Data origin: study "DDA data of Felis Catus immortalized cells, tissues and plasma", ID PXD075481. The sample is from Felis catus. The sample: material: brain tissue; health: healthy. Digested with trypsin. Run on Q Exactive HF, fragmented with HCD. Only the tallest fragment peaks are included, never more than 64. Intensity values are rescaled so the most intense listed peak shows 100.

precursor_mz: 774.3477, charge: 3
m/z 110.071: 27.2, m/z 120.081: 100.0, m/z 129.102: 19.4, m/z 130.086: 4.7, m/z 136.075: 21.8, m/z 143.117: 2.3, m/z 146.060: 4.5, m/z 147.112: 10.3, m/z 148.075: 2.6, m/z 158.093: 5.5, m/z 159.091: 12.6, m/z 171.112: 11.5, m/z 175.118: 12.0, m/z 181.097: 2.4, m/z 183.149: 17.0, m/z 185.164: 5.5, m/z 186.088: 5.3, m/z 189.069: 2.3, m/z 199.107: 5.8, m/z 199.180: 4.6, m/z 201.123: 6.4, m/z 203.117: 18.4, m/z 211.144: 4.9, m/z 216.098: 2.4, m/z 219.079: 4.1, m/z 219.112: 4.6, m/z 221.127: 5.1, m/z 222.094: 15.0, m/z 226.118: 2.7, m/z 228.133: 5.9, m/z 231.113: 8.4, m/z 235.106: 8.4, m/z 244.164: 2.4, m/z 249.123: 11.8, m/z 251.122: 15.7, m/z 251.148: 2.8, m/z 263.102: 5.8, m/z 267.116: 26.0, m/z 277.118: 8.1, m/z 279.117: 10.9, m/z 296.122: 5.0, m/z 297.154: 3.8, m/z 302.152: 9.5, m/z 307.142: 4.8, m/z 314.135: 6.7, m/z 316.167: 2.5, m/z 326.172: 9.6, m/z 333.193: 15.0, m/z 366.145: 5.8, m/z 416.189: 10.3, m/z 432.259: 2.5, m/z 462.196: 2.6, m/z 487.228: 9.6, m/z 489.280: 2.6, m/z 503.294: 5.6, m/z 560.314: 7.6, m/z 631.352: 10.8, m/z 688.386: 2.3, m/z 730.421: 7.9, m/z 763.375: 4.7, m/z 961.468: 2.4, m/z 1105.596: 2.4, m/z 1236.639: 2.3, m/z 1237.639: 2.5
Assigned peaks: 120.081 is F immonium, 129.102 is y1-H2O, 130.086 is y1-NH3, 147.112 is y1, 159.091 is W immonium, 251.122 is a2, 279.117 is b2, 296.122 is internal PTD-H2O, 314.135 is internal PTD, 316.167 is y2-NH3, 333.193 is y2, 366.145 is internal SMF, 432.259 is y3, 503.294 is y4, 763.375 is y6
Likeliest peptide: FMVQSMFAPTDTSDMEAVWK (fairly high)
Mods: none | Formula: C103H153N23O32S3 | Calculated monoisotopic mass: 2320.0214 Da | Precursor mass error: -0.1 ppm | Intensity explained: 38% | Cleavages seen: 6 of 19 | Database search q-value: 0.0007 | Protein: MSP domain-containing protein (VAPB, A0ABI7WI99) | Taxon: Felis catus | Measured neutral mass: 2320.021 Da | Order not shown by the fragments: F1-M2, V3-D14, M15-E16